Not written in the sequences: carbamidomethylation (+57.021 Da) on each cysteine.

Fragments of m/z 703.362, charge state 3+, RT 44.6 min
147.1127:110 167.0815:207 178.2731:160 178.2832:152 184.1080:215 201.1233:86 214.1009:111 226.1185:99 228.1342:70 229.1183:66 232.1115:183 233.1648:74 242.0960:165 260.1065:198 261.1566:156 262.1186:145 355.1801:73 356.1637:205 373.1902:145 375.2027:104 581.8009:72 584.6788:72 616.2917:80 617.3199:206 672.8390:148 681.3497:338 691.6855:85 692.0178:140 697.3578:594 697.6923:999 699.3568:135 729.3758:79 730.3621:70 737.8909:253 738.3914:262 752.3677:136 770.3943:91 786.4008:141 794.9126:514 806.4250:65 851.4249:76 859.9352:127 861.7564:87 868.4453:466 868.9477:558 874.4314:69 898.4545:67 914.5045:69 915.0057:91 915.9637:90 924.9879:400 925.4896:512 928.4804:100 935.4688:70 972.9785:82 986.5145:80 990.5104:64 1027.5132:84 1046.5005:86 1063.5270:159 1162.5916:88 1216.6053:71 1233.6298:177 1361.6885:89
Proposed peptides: {"QMLFNLQAVQERFNQNK": 0.99}
PTMs: none
Elemental formula: C92H146N28O27S
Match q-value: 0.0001
From protein: Lung adenoma susceptibility protein 2 (LAS2, Q8IYD9)
Taxon: Homo sapiens
Neutral mass: 2107.064 Da
Residues the ladder does not order: R12-Q15
Marked peaks:
147.1127 110 y1
167.0815 207 ?
178.2731 160 ?
178.2832 152 ?
184.1080 215 ?
201.1233 86 ?
214.1009 111 ?
226.1185 99 ?
228.1342 70 NL internal
229.1183 66 ?
232.1115 183 a2
233.1648 74 ?
242.0960 165 b2-18
260.1065 198 b2
261.1566 156 y2
262.1186 145 FN internal
355.1801 73 b3-18
356.1637 205 b3-17
373.1902 145 b3
375.2027 104 LFN internal
581.8009 72 y9^2
584.6788 72 ?
616.2917 80 b5-18
617.3199 206 y10^2
672.8390 148 y11-17^2
681.3497 338 y11^2
691.6855 85 ?
692.0178 140 ?
697.3578 594 p-18^3
697.6923 999 p-17^3
699.3568 135 ?
729.3758 79 b6-18
730.3621 70 b6-17
737.8909 253 y12^2
738.3914 262 y12^2 13C
752.3677 136 ?
770.3943 91 ?
786.4008 141 y13-17^2
794.9126 514 y13^2
806.4250 65 y6
851.4249 76 b14-18^2
859.9352 127 y14-17^2
861.7564 87 ?
868.4453 466 y14^2
868.9477 558 y14^2 13C
874.4314 69 ?
898.4545 67 ?
914.5045 69 ?
915.0057 91 ?
915.9637 90 ?
924.9879 400 y15^2
925.4896 512 y15^2 13C
928.4804 100 ?
935.4688 70 y7
972.9785 82 b16-17^2
986.5145 80 ?
990.5104 64 y16^2
1027.5132 84 ?
1046.5005 86 y8-17
1063.5270 159 y8
1162.5916 88 y9
1216.6053 71 y10-17
1233.6298 177 y10
1361.6885 89 y11

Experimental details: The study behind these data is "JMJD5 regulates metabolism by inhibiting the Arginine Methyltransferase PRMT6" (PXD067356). Species listed for the study: Homo sapiens and Mus musculus. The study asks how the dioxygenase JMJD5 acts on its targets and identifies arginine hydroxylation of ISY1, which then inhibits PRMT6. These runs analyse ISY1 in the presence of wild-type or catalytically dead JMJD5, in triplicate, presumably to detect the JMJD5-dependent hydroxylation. The sample: genotype: JMJD5 wild type. Proteolysis: trypsin. Precursors were fragmented using HCD; instrument: Orbitrap Fusion Lumos.